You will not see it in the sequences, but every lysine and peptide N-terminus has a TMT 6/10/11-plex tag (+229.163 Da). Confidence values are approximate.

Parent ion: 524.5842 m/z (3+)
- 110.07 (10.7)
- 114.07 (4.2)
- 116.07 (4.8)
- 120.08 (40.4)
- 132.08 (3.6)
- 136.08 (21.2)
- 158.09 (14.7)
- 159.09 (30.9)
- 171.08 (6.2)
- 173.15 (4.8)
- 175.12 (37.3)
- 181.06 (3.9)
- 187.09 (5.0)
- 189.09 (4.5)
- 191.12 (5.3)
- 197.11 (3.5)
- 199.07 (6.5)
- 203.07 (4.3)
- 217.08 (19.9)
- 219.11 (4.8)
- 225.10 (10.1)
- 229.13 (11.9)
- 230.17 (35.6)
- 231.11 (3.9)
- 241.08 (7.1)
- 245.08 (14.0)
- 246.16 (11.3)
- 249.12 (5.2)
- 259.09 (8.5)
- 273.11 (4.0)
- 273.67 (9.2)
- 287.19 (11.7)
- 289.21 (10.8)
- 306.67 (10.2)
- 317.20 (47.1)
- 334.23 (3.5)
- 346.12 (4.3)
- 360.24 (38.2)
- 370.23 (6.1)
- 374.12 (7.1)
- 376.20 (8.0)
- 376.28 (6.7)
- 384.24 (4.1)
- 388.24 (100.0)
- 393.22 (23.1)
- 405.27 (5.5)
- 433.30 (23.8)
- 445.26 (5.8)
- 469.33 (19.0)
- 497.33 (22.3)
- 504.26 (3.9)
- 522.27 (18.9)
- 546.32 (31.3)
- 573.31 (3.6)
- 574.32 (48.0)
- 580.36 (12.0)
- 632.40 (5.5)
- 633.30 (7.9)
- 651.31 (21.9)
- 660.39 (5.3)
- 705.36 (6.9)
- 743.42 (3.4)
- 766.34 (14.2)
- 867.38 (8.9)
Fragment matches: 175.12 is y1, 246.16 is y2, 393.22 is y3, 522.27 is y4, 651.31 is y5, 766.34 is y6, 867.38 is y7, 317.20 is b1, 388.24 is b2, 574.32 is b3, 705.36 is b4, 158.09 is y1-NH3, 229.13 is y2-NH3, 376.20 is y3-NH3, 504.26 is y4-H2O, 633.30 is y5-H2O, 370.23 is b2-H2O, 289.21 is a1, 360.24 is a2, 546.32 is a3, 189.09 is internal-TD-CO, 191.12 is internal-FA-CO, 199.07 is internal-TD-H2O, 217.08 is internal-TD, 219.11 is internal-FA, 241.08 is internal-EE-H2O, 245.08 is internal-DE, 259.09 is internal-EE, 346.12 is internal-TDE, 374.12 is internal-DEE, 120.08 is immonium F, 159.09 is immonium W, 230.17 is cleaved tag
Proposed sequence: SAWMTDEEFAR
How sure: 0.99
Could also be: nothing close
Modified residues: only the fixed ones | Mass error: +1.2 ppm | Order taken from the database: none

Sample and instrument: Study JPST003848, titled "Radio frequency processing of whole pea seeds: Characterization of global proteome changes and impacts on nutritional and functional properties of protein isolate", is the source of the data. Species of origin: Lathyrus oleraceus subsp. oleraceus. Recorded for this sample: material: seed protein isolate. The peptides result from digestion with trypsin. Fragmentation by HCD; spectra measured on Q Exactive.